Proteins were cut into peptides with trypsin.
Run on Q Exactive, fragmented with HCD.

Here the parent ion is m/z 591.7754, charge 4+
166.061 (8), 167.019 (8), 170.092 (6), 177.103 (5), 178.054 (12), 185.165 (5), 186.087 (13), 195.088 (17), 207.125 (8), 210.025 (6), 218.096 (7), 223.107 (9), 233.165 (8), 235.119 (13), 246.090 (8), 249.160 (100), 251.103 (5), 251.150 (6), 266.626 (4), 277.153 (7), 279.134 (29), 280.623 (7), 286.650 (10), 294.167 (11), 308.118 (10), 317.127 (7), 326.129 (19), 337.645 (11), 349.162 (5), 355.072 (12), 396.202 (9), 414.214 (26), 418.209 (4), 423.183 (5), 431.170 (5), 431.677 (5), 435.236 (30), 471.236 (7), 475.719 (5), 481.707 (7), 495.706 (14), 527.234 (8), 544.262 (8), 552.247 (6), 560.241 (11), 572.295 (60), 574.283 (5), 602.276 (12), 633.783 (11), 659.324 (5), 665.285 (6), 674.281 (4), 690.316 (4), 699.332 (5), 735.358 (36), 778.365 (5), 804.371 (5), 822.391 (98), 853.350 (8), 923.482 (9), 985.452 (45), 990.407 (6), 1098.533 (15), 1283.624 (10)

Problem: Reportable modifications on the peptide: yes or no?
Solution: Nope.

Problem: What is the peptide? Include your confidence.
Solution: YIHGMPHNMGQLYSYHRPY (near certain, 99%)

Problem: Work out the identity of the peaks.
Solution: 279.13: y2 +PY, 435.24: y3 +R, 572.30: y4 +H, 286.65: y4(2+), 735.36: y5 +Y, 822.39: y6 +S, 985.45: y7 +Y, 1098.53: y8 +L, 1283.62: y10 +GQ, 277.15: b2 +YI, 414.21: b3 +H, 471.24: b4 +G, 602.28: b5 +M, 699.33: b6 +P, 475.72: b8(2+) +HN, 633.78: b11(2+) +MGQ, 690.32: b12(2+) +L, 418.21: y3-NH3, 396.20: b3-H2O, 249.16: a2, 574.28: a5, 186.09: int. GQ, 195.09: int. HG, 207.13: int. PH-CO, 218.10: int. NM-CO, 223.11: int. YS-CO, 235.12: int. PH, 246.09: int. NM, 251.10: int. YS, 251.15: int. IH, 294.17: int. HR, 317.13: int. MGQ, 326.13: int. HGM, 349.16: int. PHN, 423.18: int. HGMP, 431.17: int. NMGQ, 544.26: int. SYHR, 665.29: int. PHNMGQ

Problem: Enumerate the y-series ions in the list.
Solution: y2, y3, y4, y5, y6, y7, y8 and y10.

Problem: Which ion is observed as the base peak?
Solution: Peak at m/z 249.160, assigned a2: the first 2 residues (YI), charge 1+, minus CO.

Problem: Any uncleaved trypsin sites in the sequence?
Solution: It has none.

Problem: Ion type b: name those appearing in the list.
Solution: b2, b3, b4, b5, b6, b8, b11 and b12.